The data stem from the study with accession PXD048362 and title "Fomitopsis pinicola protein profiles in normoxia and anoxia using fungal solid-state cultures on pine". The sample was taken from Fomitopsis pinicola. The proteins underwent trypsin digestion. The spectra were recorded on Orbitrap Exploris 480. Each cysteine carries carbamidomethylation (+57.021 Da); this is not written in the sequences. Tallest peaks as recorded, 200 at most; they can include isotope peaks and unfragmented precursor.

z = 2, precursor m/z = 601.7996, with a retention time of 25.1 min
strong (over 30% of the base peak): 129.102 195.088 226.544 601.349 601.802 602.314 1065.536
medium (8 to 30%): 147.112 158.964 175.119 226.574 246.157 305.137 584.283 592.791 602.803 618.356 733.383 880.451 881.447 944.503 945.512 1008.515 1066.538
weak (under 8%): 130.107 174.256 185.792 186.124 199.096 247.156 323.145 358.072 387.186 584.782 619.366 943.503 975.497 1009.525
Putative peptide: HGQFDLASTAR, probability 99%
Formula: C51H79N17O17; Monoisotopic mass: 1201.5840 Da; Bond coverage: 7 of 10; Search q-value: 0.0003; Protein match: Glucose-methanol-choline oxidoreductase N-terminal domain-containing protein (FOMPIDRAFT_158549, S8ER84); Residues: 295-305; Residues the ladder does not order: L6-T9
Fragment assignments: y(10) at 1065.536, p 2+ at 601.802, b(2) at 195.088, y(10) iso1 at 1066.538, y(8) at 880.451, y(9) at 1008.515, y(1) at 175.119, y(6) at 618.356, y(2) at 246.157, y(7) at 733.383, p-H2O 2+ at 592.791, b(3)-H2O at 305.137, y(8) iso1 at 881.447, y(9) iso1 at 1009.525, internal DLAS at 387.186, b(3) at 323.145